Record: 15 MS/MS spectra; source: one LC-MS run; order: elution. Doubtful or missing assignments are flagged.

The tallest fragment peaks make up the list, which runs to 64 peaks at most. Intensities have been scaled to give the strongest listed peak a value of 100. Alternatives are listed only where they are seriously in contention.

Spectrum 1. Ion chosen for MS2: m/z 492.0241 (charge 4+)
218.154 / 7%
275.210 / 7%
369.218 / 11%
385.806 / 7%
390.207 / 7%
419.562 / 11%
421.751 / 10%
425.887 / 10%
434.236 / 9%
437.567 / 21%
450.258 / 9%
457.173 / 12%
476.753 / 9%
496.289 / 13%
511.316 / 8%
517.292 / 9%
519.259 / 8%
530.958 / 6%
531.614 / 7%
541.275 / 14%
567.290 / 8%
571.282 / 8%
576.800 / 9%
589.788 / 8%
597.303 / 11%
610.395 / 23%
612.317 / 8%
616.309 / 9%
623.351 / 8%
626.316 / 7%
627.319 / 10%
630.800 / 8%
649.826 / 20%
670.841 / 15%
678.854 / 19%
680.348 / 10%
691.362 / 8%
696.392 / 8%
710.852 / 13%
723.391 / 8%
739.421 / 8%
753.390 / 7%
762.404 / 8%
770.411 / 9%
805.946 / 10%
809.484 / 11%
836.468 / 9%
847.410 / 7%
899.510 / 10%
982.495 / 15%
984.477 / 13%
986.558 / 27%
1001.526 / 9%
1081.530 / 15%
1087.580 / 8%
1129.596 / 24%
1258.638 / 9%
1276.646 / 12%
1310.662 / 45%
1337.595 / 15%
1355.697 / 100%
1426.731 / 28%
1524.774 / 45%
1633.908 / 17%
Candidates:
  VTIKPAPETEKRPQD(cam)AK | long shot
  VTIKPAPETEK(cam)RPQDAK | long shot
The fragments leave the site open.
Ions assigned under the best match:
218.154  y2+
450.258  y7++
597.303  y5-H2O+
610.395  b6+
762.404  y13++
899.510  y7+
1129.596  y9+
1258.638  y10+
1355.697  y11+
1426.731  y12+

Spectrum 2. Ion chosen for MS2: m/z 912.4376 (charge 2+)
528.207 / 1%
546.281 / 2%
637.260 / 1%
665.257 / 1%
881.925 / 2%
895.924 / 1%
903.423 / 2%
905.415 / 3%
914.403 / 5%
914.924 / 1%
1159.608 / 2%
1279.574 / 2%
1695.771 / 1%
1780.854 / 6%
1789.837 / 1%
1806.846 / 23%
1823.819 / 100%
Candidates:
  ESSSHHPGIAEFPSR(cit)GK | long shot
Ions assigned:
528.207  b5+
665.257  b6+
903.423  p-H2O++
914.403  b9-H2O+
1159.608  y11+
1279.574  b12+

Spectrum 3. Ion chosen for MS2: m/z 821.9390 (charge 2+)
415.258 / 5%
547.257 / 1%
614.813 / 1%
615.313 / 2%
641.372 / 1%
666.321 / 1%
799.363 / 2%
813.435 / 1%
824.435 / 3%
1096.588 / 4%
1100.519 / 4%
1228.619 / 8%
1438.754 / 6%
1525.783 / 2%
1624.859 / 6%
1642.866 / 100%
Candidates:
  TSETKHDTSLKPISV | very likely
Precursor mass error: +3.7 ppm; Explained intensity: 91%; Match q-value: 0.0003; Protein: Carbonic anhydrase 1 (CA1, P00915); Termini: one end was not made by the enzyme
Ions assigned:
415.258  y4+
614.813  b11++
666.321  b6-H2O+
799.363  b7+
813.435  p-NH3++
1096.588  y10+
1100.519  b10+
1228.619  b11+
1438.754  b13+
1525.783  b14+
1642.866  p+

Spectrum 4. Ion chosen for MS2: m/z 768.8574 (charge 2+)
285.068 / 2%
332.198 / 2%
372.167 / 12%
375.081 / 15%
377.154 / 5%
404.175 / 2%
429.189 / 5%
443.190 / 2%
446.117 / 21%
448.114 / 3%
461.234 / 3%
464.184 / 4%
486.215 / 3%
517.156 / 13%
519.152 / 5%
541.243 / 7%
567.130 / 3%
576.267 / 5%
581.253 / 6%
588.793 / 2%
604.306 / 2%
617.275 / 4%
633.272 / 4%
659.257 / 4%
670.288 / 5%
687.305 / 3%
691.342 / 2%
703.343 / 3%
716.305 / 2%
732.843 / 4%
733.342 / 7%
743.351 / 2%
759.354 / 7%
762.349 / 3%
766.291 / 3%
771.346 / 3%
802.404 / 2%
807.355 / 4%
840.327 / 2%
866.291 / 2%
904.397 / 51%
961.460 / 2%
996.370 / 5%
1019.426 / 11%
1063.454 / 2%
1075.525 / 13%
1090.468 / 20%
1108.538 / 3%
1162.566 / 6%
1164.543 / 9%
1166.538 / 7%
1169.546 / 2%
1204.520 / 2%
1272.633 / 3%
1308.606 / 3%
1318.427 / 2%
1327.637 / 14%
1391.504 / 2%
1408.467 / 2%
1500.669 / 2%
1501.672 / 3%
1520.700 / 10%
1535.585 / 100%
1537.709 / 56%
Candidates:
  AHYGGFTVQN(deam)EANK | toss-up
Ions assigned:
332.198  y3+
372.167  b3+
429.189  b4+
461.234  y4+
486.215  b5+
576.267  y5+
633.272  b6+
687.305  y6-NH3+
716.305  b7-H2O+
733.342  y13++
961.460  b9+
1108.538  y10+

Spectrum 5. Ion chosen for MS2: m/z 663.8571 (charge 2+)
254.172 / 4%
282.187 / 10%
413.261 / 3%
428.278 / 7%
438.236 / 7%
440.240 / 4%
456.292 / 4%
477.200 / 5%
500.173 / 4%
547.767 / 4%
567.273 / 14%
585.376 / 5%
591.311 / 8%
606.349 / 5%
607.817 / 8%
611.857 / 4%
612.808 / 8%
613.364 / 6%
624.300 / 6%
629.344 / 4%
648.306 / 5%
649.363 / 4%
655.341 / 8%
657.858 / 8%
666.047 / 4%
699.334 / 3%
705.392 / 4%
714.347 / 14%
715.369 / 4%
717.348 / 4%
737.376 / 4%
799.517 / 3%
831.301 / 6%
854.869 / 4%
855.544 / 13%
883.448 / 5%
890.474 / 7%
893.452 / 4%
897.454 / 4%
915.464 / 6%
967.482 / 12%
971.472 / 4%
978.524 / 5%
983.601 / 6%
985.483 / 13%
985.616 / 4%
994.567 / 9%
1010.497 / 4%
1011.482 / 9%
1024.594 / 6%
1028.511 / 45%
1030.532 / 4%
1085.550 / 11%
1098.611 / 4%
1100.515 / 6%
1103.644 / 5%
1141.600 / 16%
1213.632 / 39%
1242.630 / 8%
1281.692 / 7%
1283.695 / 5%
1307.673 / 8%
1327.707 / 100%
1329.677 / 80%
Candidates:
  LK(cam)NSLFEYQK | likely
Ions assigned:
438.236  y3+
567.273  y4+
585.376  a5+
613.364  b5+
655.341  p-NH3++
714.347  y5+
1010.497  y8-H2O+
1011.482  y8-NH3+
1028.511  y8+
1213.632  y9+

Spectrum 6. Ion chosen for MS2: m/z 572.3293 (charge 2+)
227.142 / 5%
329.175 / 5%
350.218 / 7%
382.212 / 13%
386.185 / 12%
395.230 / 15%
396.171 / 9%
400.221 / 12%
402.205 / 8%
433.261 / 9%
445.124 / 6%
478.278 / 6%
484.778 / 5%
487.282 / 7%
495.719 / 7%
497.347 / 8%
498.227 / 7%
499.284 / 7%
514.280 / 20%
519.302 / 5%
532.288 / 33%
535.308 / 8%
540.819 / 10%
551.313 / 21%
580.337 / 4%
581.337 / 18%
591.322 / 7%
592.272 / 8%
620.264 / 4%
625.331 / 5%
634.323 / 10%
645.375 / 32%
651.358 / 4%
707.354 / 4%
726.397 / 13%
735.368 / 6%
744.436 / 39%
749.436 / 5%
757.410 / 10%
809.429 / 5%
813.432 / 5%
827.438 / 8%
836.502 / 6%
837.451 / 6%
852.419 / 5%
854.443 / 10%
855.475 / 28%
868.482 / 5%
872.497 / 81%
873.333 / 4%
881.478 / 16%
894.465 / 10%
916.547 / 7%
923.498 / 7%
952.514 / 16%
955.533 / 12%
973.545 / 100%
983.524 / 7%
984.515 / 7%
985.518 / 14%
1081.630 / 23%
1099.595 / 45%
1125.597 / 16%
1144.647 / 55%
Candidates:
  (cam)-ITQVLHFTK | very likely
Precursor mass error: -0.7 ppm; Explained intensity: 47%; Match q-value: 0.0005
Ions assigned:
350.218  internal VLH
382.212  b3-H2O+
386.185  internal HFT
395.230  y3+
400.221  b3+
478.278  y8-H2O++
487.282  y8++
499.284  b4+
514.280  y4-H2O+
532.288  y4+
645.375  y5+
744.436  y6+
749.436  b6+
855.475  y7-NH3+
872.497  y7+
955.533  y8-H2O+
973.545  y8+

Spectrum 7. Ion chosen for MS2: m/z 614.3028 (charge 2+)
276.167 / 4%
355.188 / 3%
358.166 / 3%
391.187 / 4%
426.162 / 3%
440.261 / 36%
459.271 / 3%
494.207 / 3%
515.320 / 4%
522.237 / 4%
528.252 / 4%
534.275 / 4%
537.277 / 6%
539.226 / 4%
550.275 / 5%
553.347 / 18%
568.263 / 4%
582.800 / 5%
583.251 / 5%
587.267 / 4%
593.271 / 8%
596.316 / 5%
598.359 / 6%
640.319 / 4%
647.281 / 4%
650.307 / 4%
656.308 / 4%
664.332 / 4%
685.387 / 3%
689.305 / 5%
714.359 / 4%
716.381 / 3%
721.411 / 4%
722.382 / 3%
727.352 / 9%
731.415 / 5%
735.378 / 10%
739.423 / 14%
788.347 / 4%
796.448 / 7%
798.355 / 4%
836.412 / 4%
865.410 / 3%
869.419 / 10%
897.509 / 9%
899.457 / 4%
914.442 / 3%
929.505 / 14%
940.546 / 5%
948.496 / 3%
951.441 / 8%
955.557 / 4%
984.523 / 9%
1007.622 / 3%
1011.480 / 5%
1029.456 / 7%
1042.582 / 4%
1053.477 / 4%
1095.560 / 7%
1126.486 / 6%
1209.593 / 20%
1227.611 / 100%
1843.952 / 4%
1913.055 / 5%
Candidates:
  C(cam)T(-h2o)STGWIPAPR | likely
  C(cam)TST(-h2o)GWIPAPR | long shot
  C(cam)TS(-h2o)TGWIPAPR | long shot
The fragments leave the site open.
Protein: Complement factor H (CFH, P08603)
Ions assigned under the best match:
440.261  y4+
534.275  y10++
553.347  y5+
739.423  y6+
788.347  b7+
796.448  y7+
897.509  y8+
984.523  y9+
1053.477  b10+

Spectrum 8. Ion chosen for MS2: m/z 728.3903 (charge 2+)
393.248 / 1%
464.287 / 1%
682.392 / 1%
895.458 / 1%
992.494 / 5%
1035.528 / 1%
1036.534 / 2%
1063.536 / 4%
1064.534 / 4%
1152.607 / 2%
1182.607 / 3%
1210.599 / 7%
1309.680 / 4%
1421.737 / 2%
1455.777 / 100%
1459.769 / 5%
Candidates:
  FRQPSSAFAAFVK | near certain
Precursor mass error: -0.7 ppm; Explained intensity: 92%; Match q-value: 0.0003; Protein: Complement C3 (C3, P01024); Termini: one end was not made by the enzyme
Ions assigned:
393.248  y3+
464.287  y4+
682.392  y6+
992.494  b9+
1063.536  b10+
1064.534  b10+ 13C
1152.607  y11+
1182.607  a11+
1210.599  b11+
1309.680  b12+
1455.777  p+

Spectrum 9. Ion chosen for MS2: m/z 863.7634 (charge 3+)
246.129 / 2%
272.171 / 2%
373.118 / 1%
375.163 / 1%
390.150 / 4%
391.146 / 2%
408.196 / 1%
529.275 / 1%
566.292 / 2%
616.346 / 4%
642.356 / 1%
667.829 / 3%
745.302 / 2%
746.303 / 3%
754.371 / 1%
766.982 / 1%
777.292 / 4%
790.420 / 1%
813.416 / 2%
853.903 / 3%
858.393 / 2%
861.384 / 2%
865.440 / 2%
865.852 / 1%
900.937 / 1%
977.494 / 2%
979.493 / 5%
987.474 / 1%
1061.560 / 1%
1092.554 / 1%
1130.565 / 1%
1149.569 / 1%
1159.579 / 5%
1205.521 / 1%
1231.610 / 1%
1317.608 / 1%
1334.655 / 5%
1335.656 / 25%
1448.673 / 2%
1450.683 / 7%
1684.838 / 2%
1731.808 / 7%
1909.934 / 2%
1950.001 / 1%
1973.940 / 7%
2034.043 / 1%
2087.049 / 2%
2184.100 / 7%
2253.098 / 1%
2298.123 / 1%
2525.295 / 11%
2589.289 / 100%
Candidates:
  KYNPIPSVQLM(ox)GN(deam)GFHFLAGEPR | toss-up
  KYNPIPSVQ(deam)LM(ox)GNGFHFLAGEPR | toss-up
The fragments leave the site open.
Protein: Complement component C6 (C6, P13671)
Ions assigned under the best match:
272.171  y2+
529.275  y5+
616.346  b5+
642.356  y6+
900.937  b16++
987.474  y18++
1092.554  y20++
1130.565  y10+
1149.569  y21++
1159.579  b21++
1973.940  y18+
2087.049  y19+
2184.100  y20+
2298.123  y21+
2589.289  p+

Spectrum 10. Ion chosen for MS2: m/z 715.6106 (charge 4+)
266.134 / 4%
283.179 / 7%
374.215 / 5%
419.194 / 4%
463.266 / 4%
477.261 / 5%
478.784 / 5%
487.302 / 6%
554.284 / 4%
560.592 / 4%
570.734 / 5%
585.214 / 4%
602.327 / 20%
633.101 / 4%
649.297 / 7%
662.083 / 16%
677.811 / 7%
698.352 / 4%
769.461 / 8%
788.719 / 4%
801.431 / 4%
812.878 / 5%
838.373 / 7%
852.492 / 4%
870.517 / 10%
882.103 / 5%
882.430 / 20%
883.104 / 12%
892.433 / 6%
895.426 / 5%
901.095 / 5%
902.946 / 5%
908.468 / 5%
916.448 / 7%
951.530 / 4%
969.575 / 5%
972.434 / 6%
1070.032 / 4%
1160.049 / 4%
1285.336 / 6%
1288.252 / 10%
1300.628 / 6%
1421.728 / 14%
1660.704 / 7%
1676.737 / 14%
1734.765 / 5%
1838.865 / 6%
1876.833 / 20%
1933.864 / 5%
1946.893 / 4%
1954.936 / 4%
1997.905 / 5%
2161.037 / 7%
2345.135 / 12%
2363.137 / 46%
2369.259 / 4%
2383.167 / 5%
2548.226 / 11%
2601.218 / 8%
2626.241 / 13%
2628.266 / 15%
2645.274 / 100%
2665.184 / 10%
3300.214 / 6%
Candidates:
  ITPGKPYILTVPGHLDEM(ox)QLDIQAR + a calcium ion in place of two protons (+37.947 Da) (site open) | long shot
  ITPGKPYILTVP(ox)GHLDEMQLDIQAR + a calcium ion in place of two protons (+37.947 Da) (site open) | long shot
The fragments leave the site open.
Ions assigned under the best match:
283.179  internal PGK
374.215  y3+
487.302  y4+
602.327  y5+
662.083  y23++++
852.492  b8-H2O+
870.517  b8+
882.430  y23+++
1676.737  y14+
1876.833  y16+
2345.135  y20-H2O+
2363.137  y20+
2548.226  y22+
2628.266  y23-NH3+
2645.274  y23+

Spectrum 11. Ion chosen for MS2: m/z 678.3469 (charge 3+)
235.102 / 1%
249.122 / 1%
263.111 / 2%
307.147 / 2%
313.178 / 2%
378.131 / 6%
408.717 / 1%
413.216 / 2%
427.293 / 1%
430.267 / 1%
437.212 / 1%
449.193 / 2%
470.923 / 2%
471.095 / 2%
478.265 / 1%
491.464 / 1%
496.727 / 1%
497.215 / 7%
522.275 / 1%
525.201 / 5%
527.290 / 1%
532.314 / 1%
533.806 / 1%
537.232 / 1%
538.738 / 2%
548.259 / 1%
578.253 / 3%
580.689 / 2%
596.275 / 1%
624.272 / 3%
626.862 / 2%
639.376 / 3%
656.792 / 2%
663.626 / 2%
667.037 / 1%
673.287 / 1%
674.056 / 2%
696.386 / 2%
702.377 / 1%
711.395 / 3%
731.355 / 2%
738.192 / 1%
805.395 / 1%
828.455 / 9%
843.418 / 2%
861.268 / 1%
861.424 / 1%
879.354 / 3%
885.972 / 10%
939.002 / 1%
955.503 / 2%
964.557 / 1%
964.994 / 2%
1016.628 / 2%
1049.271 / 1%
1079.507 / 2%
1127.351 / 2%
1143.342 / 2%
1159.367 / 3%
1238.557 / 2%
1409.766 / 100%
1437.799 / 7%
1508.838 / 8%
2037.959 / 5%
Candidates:
  DFDFVPPVVRW(ox)LNEQR | long shot
Ions assigned:
378.131  b3+
525.201  b4+
596.275  a5+
624.272  b5+
696.386  y11-H2O++
828.455  y13++
843.418  y6-H2O+
861.424  y6+
885.972  y14++
1409.766  y11+
1508.838  y12+

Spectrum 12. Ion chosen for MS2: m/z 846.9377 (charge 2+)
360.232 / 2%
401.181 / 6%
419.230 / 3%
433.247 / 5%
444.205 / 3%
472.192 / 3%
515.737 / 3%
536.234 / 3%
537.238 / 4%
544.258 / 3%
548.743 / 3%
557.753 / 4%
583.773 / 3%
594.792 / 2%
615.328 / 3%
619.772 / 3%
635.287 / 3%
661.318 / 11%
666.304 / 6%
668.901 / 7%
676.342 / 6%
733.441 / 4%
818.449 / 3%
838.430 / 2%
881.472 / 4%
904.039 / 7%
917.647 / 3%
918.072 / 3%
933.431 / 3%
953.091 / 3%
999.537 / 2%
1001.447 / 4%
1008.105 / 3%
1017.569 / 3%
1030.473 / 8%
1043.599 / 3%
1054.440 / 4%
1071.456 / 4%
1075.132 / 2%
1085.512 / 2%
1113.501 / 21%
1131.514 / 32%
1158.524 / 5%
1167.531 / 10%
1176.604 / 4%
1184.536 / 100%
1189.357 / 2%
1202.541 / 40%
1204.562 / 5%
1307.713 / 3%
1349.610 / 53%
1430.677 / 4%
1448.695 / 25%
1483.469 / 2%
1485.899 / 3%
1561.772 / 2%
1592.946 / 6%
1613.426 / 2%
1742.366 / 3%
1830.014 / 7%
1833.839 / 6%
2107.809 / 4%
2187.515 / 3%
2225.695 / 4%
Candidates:
  NNNEKDMALTAFVLI | toss-up
Ions assigned:
360.232  internal FVL
419.230  internal TAFV
433.247  internal LTAF
515.737  b9++
557.753  b10-NH3++
666.304  b12-H2O++
838.430  p-NH3++
1030.473  b9+
1113.501  b10-H2O+
1131.514  b10+
1184.536  b11-H2O+
1202.541  b11+
1349.610  b12+
1430.677  b13-H2O+
1448.695  b13+
1561.772  b14+

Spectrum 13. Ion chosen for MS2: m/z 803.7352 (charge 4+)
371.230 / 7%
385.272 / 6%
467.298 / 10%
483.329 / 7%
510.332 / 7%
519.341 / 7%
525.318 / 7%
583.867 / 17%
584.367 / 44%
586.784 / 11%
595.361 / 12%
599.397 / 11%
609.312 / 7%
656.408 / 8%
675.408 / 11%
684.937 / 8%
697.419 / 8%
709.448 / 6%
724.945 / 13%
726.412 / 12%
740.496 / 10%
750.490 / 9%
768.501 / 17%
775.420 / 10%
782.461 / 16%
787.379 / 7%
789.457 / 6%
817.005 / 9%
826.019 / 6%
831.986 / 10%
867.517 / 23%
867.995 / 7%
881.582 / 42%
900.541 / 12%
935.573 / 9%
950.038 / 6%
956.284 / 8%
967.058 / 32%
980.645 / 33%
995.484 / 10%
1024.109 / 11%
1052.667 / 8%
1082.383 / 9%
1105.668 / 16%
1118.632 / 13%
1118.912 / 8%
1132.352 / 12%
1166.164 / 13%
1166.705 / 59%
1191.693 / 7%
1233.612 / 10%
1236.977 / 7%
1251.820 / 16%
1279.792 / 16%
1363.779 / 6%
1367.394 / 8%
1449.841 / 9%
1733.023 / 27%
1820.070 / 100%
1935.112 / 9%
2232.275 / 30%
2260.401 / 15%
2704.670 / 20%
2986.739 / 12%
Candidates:
  (cam)-ILSVKGLLVGEILSAVLSQEGINILTHLPK | long shot
Ions assigned:
371.230  b3+
510.332  b10-H2O++
519.341  b10++
583.867  b11++
595.361  y5+
750.490  b7-H2O+
768.501  b7+
817.005  b16-NH3++
881.582  b8+
935.573  y8+
967.058  y18++
980.645  b9+
1105.668  y10+
1166.164  y22++
1166.705  b11+
1279.792  b12+
1733.023  y16+
2232.275  y21+

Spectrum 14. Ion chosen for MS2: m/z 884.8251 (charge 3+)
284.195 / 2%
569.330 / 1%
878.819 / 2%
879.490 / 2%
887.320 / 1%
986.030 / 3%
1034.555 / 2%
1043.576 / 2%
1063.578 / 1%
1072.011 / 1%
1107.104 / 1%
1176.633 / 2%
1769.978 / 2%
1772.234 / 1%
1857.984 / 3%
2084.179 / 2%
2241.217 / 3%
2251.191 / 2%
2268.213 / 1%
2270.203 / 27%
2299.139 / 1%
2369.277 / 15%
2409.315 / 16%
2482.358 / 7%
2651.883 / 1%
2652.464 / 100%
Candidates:
  GLLVGEILSAVLSQEGINILTHLPK and a calcium ion in place of two protons (+37.947 Da), position not fixed by the fragments | toss-up
Ions assigned:
284.195  b3+
569.330  b6+
878.819  p-H2O+++
986.030  y18++
1107.104  y20++
1176.633  y22-NH3++
1857.984  y17+
2084.179  y19+
2270.203  y21+
2369.277  y22+
2409.315  b23+
2482.358  y23+
2652.464  p+

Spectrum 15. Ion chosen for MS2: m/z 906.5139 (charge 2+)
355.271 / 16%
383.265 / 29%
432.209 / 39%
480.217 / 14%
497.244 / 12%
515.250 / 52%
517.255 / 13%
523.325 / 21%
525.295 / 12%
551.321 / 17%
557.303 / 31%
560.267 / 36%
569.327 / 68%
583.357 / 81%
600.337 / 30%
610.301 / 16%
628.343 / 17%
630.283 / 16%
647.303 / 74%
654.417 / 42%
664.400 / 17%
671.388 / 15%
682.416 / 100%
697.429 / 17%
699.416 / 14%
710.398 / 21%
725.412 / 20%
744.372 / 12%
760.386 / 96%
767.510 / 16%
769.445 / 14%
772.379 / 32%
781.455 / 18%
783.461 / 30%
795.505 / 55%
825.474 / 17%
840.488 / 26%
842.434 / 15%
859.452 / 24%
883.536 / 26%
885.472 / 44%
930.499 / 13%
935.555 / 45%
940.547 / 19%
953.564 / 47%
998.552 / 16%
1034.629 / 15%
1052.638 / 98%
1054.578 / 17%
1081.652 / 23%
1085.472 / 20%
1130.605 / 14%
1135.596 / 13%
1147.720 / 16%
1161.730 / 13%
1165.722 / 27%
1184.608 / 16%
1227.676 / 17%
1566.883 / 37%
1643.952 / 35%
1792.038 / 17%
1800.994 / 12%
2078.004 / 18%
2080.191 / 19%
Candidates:
  GLLVGEILSAVLSQEGIN | near certain
Precursor mass error: +5.1 ppm; Explained intensity: 53%; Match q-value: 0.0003; Protein: Complement C5 (C5, P01031); Termini: one end was not made by the enzyme
Ions assigned:
355.271  a4+
383.265  b4+
432.209  y4+
551.321  b6-H2O+
560.267  y5+
569.327  b6+
630.283  y6-NH3+
647.303  y6+
654.417  a7+
664.400  b7-H2O+
682.416  b7+
760.386  y7+
767.510  a8+
795.505  b8+
842.434  y8-NH3+
859.452  y8+
930.499  y9+
935.555  b10-H2O+
953.564  b10+
1034.629  b11-H2O+
1052.638  b11+
1130.605  y11+
1147.720  b12-H2O+
1165.722  b12+
1566.883  b16+

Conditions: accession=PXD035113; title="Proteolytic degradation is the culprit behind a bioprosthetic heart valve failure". Origin (species): Homo sapiens. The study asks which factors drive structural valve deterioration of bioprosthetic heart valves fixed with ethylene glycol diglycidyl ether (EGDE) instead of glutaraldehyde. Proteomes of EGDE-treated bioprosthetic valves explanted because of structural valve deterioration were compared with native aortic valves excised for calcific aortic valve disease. Leaflet tissue homogenised in T-PER with protease inhibitors, acetone precipitation, urea, DTT/iodoacetamide, trypsin digestion, C18 ZipTip desalting; nanoUHPLC C18 (Bruker Fifteen column), timsTOF Pro DDA-PASEF, positive mode. Proteolysis: trypsin.